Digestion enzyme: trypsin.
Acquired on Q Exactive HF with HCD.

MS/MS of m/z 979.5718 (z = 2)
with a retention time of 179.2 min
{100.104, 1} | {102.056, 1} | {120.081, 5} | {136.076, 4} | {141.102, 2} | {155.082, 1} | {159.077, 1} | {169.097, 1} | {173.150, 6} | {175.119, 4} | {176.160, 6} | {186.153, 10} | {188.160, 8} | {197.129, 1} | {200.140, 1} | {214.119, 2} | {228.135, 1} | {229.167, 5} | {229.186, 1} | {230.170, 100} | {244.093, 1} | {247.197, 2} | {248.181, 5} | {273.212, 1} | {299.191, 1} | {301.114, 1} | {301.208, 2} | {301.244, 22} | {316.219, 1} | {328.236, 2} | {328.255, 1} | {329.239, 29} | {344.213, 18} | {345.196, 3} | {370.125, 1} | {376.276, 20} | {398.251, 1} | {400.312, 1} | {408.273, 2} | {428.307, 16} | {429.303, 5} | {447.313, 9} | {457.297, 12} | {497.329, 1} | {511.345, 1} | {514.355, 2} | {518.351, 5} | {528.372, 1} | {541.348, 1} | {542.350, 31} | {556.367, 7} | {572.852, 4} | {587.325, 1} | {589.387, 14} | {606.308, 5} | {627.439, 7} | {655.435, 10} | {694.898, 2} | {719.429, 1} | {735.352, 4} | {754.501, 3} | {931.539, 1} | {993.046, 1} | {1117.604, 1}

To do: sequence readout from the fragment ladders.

The precursor appears at m/z 979.5718 with charge 2+; its neutral mass is 1957.129 Da.

The y ions, taken from the C-terminus, build up from water plus a proton (19.018):
y1 376.276: +357.258 = K(+229.16)
y2 447.313: +71.037 = A
y3 518.351: +71.038 = A
y4 589.387: +71.036 = A
y(n) 931.539: +342.152 = an unresolved gap
y(n) 1117.604: +186.065 = a mass that would fit W, or A + D, or E + G
From the final y ion to the whole peptide (MH+): 840.53 = an unresolved gap

Start at 1.007 (a proton) and follow the b series from the N-terminus:
b1 329.239: +328.232 = V with the terminal +229.16
b2 428.307: +99.068 = V
b3 542.350: +114.043 = N
b4 655.435: +113.085 = L/I
b5 754.501: +99.066 = V

Joining the ladders at b 754.501 and y 1117.604: 87.04 = S

These singly charged ions give only part of the sequence: [+229.1629]-VVNLVS[gap 186.065][gap 342.152]AAAK[+229.1629]. Mass does not tell L from I, so L stands for either.

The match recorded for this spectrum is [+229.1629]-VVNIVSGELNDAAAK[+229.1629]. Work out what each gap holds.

186.065 = GE (calculated 186.064)
342.152 = LND (calculated 342.154)
The whole peptide comes to 1957.125 Da, against 1957.129 measured.

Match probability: 0.99
Annotated peaks:
- 376.276: y1
- 447.313: y2
- 518.351: y3
- 589.387: y4
- 931.539: y7
- 1117.604: y9
- 329.239: b1
- 428.307: b2
- 542.350: b3
- 655.435: b4
- 754.501: b5
- 429.303: y2-H2O
- 301.244: a1
- 400.312: a2
- 514.355: a3
- 627.439: a4
- 214.119: AAA internal
- 301.114: NDA internal
- 102.056: immonium E
- 230.170: intact tag